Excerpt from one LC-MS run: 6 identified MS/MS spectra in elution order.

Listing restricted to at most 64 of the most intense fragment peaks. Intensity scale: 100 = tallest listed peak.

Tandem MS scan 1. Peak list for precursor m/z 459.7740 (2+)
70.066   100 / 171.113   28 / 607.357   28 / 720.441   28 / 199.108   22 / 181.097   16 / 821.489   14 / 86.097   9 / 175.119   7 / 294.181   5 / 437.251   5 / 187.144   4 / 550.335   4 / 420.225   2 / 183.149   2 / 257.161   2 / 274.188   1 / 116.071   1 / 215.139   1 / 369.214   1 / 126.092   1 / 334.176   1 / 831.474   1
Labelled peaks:
| m/z | ion |
|---|---|
| 175.119 | y1 |
| 274.188 | y2 |
| 437.251 | y3 |
| 550.335 | y4 |
| 607.357 | y5 |
| 720.441 | y6 |
| 821.489 | y7 |
| 199.108 | b2 |
| 369.214 | b4 |
| 257.161 | y2-NH3 |
| 420.225 | y3-NH3 |
| 181.097 | b2-H2O |
| 294.181 | b3-H2O |
| 171.113 | a2 |
| 187.144 | internal-TL-CO |
| 215.139 | internal-TL |
| 334.176 | internal-GLY |
| 70.066 | immonium P |
| 86.097 | immonium L/I |
Hits:
1. PTLGLYVR - 99%

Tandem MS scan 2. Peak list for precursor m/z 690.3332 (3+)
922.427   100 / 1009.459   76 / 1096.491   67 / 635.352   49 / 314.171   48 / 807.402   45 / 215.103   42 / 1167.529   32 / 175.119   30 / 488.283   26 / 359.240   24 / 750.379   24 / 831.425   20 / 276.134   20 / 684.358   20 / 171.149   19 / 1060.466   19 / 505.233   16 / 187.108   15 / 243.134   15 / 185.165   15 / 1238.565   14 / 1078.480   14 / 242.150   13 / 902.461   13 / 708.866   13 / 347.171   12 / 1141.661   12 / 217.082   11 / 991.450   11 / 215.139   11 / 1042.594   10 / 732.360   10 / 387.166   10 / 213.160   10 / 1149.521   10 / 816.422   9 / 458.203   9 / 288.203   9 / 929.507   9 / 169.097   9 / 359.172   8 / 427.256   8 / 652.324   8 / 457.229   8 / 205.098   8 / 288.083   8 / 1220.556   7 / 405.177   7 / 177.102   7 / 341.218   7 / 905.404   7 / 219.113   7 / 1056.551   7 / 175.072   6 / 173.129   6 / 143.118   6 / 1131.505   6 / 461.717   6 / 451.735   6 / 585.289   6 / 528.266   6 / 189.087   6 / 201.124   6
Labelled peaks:
| m/z | ion |
|---|---|
| 175.119 | y1 |
| 288.203 | y2 |
| 359.240 | y3 |
| 488.283 | y4 |
| 635.352 | y5 |
| 750.379 | y6 |
| 807.402 | y7 |
| 922.427 | y8 |
| 461.717 | y8^2 |
| 1009.459 | y9 |
| 505.233 | y9^2 |
| 1096.491 | y10 |
| 1167.529 | y11 |
| 1238.565 | y12 |
| 215.103 | b2 |
| 314.171 | b3 |
| 427.256 | b4 |
| 684.358 | b7 |
| 831.425 | b8 |
| 902.461 | b9 |
| 905.404 | y8-NH3 |
| 991.450 | y9-H2O |
| 1078.480 | y10-H2O |
| 1149.521 | y11-H2O |
| 1220.556 | y12-H2O |
| 187.108 | a2 |
| 175.072 | internal-SS |
| 177.102 | internal-GF-CO |
| 185.165 | internal-VI-CO |
| 205.098 | internal-GF |
| 213.160 | internal-VI |
| 215.139 | internal-IE-CO |
| 219.113 | internal-FA |
| 243.134 | internal-IE |
| 276.134 | internal-AGF |
| 288.083 | internal-N[Deamidated]GD |
| 347.171 | internal-AGFA |
| 405.177 | internal-EAGF |
| 457.229 | internal-DVIE |
Hits:
1. VDVIEAGFAASSN[Deamidated]GDFEAIR - 99%

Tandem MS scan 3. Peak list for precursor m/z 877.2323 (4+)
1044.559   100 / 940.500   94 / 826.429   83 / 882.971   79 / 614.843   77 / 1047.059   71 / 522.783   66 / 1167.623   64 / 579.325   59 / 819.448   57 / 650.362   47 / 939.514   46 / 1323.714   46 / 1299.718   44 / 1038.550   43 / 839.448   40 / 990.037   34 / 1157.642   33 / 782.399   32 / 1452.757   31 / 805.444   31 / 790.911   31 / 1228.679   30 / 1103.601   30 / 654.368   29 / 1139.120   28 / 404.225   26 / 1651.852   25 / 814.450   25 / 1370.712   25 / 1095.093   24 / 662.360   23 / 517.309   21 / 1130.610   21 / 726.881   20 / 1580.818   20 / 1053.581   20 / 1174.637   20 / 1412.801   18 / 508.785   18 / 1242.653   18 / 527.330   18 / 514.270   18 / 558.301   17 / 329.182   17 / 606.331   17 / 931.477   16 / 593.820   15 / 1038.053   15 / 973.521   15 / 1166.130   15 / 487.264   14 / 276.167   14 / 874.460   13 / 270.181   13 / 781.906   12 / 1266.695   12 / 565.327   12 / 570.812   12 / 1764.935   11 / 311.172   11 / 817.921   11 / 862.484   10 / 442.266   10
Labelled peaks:
| m/z | ion |
|---|---|
| 276.167 | y2 |
| 404.225 | y3 |
| 517.309 | y4 |
| 654.368 | y5 |
| 839.448 | y7 |
| 940.500 | y8 |
| 1053.581 | y9 |
| 1167.623 | y10 |
| 1266.695 | y11 |
| 1323.714 | y12 |
| 662.360 | y12^2 |
| 1452.757 | y13 |
| 726.881 | y13^2 |
| 1580.818 | y14 |
| 790.911 | y14^2 |
| 1651.852 | y15 |
| 826.429 | y15^2 |
| 1764.935 | y16 |
| 882.971 | y16^2 |
| 939.514 | y17^2 |
| 990.037 | y18^2 |
| 1047.059 | y19^2 |
| 1103.601 | y20^2 |
| 1139.120 | y21^2 |
| 1174.637 | y22^2 |
| 819.448 | b8 |
| 973.521 | b10 |
| 487.264 | b10^2 |
| 1044.559 | b11 |
| 522.783 | b11^2 |
| 1157.642 | b12 |
| 579.325 | b12^2 |
| 1228.679 | b13 |
| 614.843 | b13^2 |
| 1299.718 | b14 |
| 650.362 | b14^2 |
| 1412.801 | b15 |
| 814.450 | b17^2 |
| 781.906 | y14-H2O^2 |
| 782.399 | y14-NH3^2 |
| 817.921 | y15-NH3^2 |
| 874.460 | y16-NH3^2 |
| 1038.053 | y19-H2O^2 |
| 1038.550 | y19-NH3^2 |
| 1095.093 | y20-NH3^2 |
| 1130.610 | y21-NH3^2 |
| 1166.130 | y22-NH3^2 |
| 514.270 | b11-NH3^2 |
| 570.812 | b12-NH3^2 |
| 606.331 | b13-NH3^2 |
| 805.444 | b17-H2O^2 |
| 862.484 | b18-NH3^2 |
| 311.172 | internal-LNT-H2O |
| 329.182 | internal-LNT |
| 442.266 | internal-LNTL |
Hits:
1. LLNVHGNAPGALAALNTLLAQEGVNITGQHLQTR with an M+1 precursor - 99%

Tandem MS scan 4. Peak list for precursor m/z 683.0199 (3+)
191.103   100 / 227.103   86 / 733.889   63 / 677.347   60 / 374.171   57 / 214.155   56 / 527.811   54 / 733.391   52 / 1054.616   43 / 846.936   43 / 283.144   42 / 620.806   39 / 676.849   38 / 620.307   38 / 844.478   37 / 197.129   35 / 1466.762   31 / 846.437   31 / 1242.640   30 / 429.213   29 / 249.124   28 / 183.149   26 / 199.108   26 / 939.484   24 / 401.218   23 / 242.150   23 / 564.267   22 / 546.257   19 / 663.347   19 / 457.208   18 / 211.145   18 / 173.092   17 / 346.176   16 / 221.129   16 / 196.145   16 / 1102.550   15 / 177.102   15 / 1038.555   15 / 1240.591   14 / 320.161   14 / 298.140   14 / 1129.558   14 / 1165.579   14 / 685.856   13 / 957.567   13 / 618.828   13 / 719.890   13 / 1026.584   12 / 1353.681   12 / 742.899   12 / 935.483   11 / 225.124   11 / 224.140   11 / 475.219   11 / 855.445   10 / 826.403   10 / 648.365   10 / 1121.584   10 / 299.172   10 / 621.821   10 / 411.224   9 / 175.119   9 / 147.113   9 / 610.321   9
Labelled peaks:
| m/z | ion |
|---|---|
| 191.103 | y2 |
| 564.267 | y5 |
| 677.347 | y6 |
| 242.150 | b2 |
| 299.172 | b3 |
| 685.856 | b11^2 |
| 855.445 | b14^2 |
| 173.092 | y2-H2O |
| 320.161 | y3-H2O |
| 546.257 | y5-H2O |
| 224.140 | b2-H2O |
| 225.124 | b2-NH3 |
| 429.213 | b4-NH3 |
| 1102.550 | b9-H2O |
| 1240.591 | b10-NH3 |
| 620.307 | b10-H2O^2 |
| 1353.681 | b11-NH3 |
| 676.849 | b11-H2O^2 |
| 1466.762 | b12-NH3 |
| 733.391 | b12-H2O^2 |
| 733.889 | b12-NH3^2 |
| 846.437 | b14-H2O^2 |
| 846.936 | b14-NH3^2 |
| 214.155 | a2 |
| 183.149 | internal-LP-CO |
| 199.108 | internal-PE-CO |
| 211.145 | internal-LP |
| 221.129 | internal-FT-CO |
| 227.103 | internal-PE |
| 249.124 | internal-FT |
| 374.171 | internal-PEF |
| 475.219 | internal-PEFT |
| 620.806 | b10-H2O^2 isotope |
Hits:
1. QLGFVYQFHHLLPEFTA - 90%

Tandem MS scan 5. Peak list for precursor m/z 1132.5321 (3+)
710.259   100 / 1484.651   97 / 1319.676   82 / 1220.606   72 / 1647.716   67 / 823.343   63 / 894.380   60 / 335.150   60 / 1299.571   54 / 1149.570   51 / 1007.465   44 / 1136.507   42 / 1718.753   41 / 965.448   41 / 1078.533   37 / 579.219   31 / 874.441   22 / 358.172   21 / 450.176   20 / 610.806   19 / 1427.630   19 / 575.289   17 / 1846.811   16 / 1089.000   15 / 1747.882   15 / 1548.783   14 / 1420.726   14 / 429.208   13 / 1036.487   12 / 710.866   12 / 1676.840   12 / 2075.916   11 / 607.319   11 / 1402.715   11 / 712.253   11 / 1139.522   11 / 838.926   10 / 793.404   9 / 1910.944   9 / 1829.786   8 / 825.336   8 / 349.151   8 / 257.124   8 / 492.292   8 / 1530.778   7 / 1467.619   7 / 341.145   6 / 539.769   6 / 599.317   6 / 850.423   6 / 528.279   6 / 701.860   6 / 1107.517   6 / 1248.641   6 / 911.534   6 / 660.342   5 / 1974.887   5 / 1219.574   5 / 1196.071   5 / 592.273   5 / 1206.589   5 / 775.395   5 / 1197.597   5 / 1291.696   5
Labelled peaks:
| m/z | ion |
|---|---|
| 335.150 | y2 |
| 450.176 | y3 |
| 579.219 | y4 |
| 710.259 | y5 |
| 823.343 | y6 |
| 894.380 | y7 |
| 1007.465 | y8 |
| 1136.507 | y9 |
| 1299.571 | y10 |
| 1427.630 | y11 |
| 1484.651 | y12 |
| 1647.716 | y13 |
| 1718.753 | y14 |
| 1846.811 | y15 |
| 2075.916 | y17 |
| 492.292 | b5 |
| 607.319 | b6 |
| 793.404 | b7 |
| 850.423 | b8 |
| 965.448 | b9 |
| 1078.533 | b10 |
| 539.769 | b10^2 |
| 1149.570 | b11 |
| 575.289 | b11^2 |
| 1220.606 | b12 |
| 610.806 | b12^2 |
| 1319.676 | b13 |
| 660.342 | b13^2 |
| 1420.726 | b14 |
| 710.866 | b14^2 |
| 1548.783 | b15 |
| 1676.840 | b16 |
| 838.926 | b16^2 |
| 1747.882 | b17 |
| 874.441 | b17^2 |
| 1910.944 | b18 |
| 1467.619 | y12-NH3 |
| 1829.786 | y15-NH3 |
| 775.395 | b7-H2O |
| 1402.715 | b14-H2O |
| 701.860 | b14-H2O^2 |
| 1530.778 | b15-H2O |
| 257.124 | internal-QQ |
| 349.151 | internal-YGQ |
| 358.172 | internal-TQQ |
| 429.208 | internal-TQQA |
Hits:
1. LAAVHDWGDIAAVTQQAYGQYELAIMEDC[Carbamidomethyl]R with an M+1 precursor - 99%

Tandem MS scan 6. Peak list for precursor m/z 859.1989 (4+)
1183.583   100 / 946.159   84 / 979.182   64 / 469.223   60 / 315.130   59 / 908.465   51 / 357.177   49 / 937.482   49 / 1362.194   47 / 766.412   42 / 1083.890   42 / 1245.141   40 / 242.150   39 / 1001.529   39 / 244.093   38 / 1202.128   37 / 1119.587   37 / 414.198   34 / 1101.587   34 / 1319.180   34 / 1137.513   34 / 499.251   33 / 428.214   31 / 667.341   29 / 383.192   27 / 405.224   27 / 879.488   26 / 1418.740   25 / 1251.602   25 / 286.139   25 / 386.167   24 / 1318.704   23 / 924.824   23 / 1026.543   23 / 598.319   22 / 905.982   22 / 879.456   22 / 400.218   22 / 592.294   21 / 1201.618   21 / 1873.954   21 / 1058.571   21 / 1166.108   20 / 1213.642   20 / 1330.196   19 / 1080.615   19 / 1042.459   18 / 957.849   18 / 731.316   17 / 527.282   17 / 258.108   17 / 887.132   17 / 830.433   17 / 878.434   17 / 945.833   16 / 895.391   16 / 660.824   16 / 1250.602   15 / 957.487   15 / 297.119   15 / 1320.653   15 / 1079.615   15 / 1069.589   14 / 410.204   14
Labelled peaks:
| m/z | ion |
|---|---|
| 469.223 | y3 |
| 731.316 | y5 |
| 957.487 | y7 |
| 1183.583 | y9 |
| 592.294 | y9^2 |
| 1320.653 | y10 |
| 660.824 | y10^2 |
| 1873.954 | y15 |
| 937.482 | y15^2 |
| 1001.529 | y16^2 |
| 1101.587 | y18^2 |
| 1166.108 | y19^2 |
| 1201.618 | y20^2 |
| 1245.141 | y21^2 |
| 830.433 | y21^3 |
| 879.456 | y22^3 |
| 1362.194 | y23^2 |
| 908.465 | y23^3 |
| 1418.740 | y24^2 |
| 946.159 | y24^3 |
| 979.182 | y25^3 |
| 1026.543 | y27^3 |
| 1083.890 | y29^3 |
| 242.150 | b3 |
| 357.177 | b4 |
| 428.214 | b5 |
| 499.251 | b6 |
| 598.319 | b7 |
| 405.224 | y3-CH4SO |
| 1119.587 | y9-CH4SO |
| 1069.589 | y18-CH4SO^2 |
| 1330.196 | y23-CH4SO^2 |
| 410.204 | b5-H2O |
| 400.218 | a5 |
| 244.093 | internal-GDA |
| 258.108 | internal-DAA |
| 286.139 | internal-LGD |
| 315.130 | internal-GDAA |
| 1202.128 | y20^2 isotope |
Hits:
1. ALGDAAVLSFSAESIKPLITEHPELIFN[Deamidated]FM[Oxidation]R - 98%

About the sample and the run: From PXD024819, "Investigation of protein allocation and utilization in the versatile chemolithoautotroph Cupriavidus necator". The sample is from Cupriavidus necator H16. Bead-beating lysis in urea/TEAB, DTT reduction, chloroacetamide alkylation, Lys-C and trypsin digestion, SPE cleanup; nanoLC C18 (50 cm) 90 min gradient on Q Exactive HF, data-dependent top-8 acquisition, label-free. The proteins had been digested by trypsin. The peptide ions were fragmented by HCD; the mass spectrometer was Q Exactive HF.